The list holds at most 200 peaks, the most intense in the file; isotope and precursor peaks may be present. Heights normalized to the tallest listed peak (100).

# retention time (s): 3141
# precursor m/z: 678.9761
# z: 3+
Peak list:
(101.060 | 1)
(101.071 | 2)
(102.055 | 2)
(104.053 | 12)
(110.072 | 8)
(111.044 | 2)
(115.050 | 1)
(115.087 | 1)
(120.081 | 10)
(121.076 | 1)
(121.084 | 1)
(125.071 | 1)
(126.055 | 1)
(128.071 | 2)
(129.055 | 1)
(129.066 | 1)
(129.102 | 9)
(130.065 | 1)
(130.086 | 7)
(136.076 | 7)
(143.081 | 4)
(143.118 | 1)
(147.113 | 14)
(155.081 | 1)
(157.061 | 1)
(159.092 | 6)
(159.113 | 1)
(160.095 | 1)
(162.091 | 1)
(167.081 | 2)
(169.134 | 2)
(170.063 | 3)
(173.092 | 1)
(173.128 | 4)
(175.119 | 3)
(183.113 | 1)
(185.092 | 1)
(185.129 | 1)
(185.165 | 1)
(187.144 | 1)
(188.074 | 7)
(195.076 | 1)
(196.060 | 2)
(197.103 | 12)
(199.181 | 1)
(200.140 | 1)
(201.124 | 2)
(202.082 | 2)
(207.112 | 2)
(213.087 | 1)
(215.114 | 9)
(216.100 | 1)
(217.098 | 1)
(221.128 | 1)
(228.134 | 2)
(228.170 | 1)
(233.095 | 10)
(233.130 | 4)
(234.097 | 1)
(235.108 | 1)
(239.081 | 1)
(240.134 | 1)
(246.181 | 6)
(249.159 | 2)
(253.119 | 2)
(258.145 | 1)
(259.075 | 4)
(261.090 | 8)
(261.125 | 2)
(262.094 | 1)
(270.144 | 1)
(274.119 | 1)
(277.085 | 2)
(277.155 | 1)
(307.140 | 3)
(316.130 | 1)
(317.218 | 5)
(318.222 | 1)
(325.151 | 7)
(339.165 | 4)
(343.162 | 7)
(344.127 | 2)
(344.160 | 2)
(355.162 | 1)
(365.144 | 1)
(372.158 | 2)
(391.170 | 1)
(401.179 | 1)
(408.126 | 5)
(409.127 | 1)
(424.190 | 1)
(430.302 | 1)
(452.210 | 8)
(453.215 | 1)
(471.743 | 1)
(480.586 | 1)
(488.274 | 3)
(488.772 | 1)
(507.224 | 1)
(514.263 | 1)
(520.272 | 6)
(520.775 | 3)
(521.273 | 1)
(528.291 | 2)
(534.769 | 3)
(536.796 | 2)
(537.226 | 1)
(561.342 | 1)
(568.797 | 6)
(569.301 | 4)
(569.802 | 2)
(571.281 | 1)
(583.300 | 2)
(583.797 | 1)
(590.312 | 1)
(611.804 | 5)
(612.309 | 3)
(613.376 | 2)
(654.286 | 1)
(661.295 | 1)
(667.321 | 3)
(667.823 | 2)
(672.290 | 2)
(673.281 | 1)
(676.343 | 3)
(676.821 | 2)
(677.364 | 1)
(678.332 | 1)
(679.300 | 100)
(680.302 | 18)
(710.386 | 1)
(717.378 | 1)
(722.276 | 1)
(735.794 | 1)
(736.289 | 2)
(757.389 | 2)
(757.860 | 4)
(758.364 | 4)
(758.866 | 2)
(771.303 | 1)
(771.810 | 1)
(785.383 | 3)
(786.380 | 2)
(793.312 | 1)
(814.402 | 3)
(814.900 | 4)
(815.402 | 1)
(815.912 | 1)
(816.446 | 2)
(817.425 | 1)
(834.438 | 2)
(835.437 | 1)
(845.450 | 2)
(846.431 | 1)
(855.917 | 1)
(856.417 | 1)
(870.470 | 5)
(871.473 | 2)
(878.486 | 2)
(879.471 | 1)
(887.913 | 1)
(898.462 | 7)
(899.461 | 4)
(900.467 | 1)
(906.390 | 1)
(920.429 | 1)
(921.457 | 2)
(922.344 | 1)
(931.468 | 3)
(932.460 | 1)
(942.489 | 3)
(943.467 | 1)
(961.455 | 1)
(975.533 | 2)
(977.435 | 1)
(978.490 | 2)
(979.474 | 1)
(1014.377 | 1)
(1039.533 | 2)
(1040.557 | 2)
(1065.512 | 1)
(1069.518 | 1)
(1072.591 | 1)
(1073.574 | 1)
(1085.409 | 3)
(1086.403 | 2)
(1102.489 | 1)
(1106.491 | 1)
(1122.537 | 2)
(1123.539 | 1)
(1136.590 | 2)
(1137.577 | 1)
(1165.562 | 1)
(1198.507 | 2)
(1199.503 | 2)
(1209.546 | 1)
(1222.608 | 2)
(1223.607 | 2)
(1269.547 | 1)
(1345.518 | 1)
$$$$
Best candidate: MEM[Oxidation]LYEGPHDDEAAIAVK (confidence 50%); else M[Oxidation]EMLYEGPHDDEAAIAVK (confidence 45%)
Protein match: Eukaryotic translation elongation factor 2 (eEF2, P13060); Residues: 355-372; Observed mass: 2033.906 Da
Peak assignments, taking the likeliest candidate: 102.055 immonium E, 104.053 immonium M, 110.072 immonium H, 129.102 y1-H2O, 130.086 y1-NH3, 136.076 immonium Y, 147.113 y1, 159.113 y3++, 228.170 y2-H2O, 233.095 a2, 234.097 a2 isotope, 246.181 y2, 261.090 b2, 262.094 b2 isotope, 317.218 y3, 318.222 y3 isotope, 344.127 b3-CH4SO, 408.126 b3, 409.127 b3 isotope, 424.190 M[Oxidation]LY internal, 430.302 y4, 534.769 y10++, 583.300 y11++, 583.797 y11++ isotope, 611.804 y12++, 612.309 y12++ isotope, 667.321 y13-H2O++, 667.823 y13-H2O++ isotope, 757.860 y14++, 758.364 y14++ isotope, 758.866 y14++ 2nd isotope, 814.402 y15++, 814.900 y15++ isotope, 815.402 y15++ 2nd isotope, 816.446 y8, 855.917 y16-CH4SO++, 856.417 y16-CH4SO++ isotope, 887.913 y16++, 931.468 y9, 1222.608 y12, 1223.607 y12 isotope

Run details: The sample was sourced from Drosophila melanogaster. Protease for the digest: trypsin. Mass spectrometer: Q Exactive. Fragmentation method: HCD.